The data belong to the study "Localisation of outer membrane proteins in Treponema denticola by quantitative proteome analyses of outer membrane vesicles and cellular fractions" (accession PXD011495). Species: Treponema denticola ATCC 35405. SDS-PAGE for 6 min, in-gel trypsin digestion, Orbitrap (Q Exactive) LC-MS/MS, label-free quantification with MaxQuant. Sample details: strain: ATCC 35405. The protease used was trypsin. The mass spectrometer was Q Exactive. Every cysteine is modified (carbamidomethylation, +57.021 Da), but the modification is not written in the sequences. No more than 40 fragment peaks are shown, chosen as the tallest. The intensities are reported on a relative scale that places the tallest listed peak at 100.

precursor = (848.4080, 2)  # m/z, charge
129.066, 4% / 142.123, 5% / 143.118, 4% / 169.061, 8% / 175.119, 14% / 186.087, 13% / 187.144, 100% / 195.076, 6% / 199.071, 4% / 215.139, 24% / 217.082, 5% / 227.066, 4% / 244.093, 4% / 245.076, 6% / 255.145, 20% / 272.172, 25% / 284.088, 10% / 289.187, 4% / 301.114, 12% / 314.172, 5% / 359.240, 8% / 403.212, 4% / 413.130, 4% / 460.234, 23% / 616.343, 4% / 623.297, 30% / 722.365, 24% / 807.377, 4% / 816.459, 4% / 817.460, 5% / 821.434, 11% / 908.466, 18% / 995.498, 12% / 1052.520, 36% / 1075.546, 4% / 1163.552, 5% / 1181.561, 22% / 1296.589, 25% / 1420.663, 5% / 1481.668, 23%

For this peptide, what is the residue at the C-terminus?
Arginine (R).

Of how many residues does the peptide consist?
Residues: 16.

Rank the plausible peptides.
TIGQDEGSSVVYGMPR
Confidence in the match: 99%

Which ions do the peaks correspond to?
175.119  y1
186.087  int. GQ
187.144  a2
215.139  b2
217.082  int. DE-CO
227.066  int. DE-H2O
244.093  int. QD
245.076  int. DE
255.145  y2-NH3
272.172  y2
301.114  int. GQD
403.212  y3
460.234  y4
623.297  y5
722.365  y6
821.434  y7
908.466  y8
995.498  y9
1052.520  y10
1163.552  y11-H2O
1181.561  y11
1296.589  y12
1481.668  y14

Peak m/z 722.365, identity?
m/z 722.365 = y6; the last 6 residues (VYGMPR), charge 1+.

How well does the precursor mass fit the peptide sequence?
Error in ppm: +4.8 (calculated m/z 848.4040).

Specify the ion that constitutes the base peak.
The ion a2 accounts for m/z 187.144: the first 2 residues (TI), charge 1+, minus CO.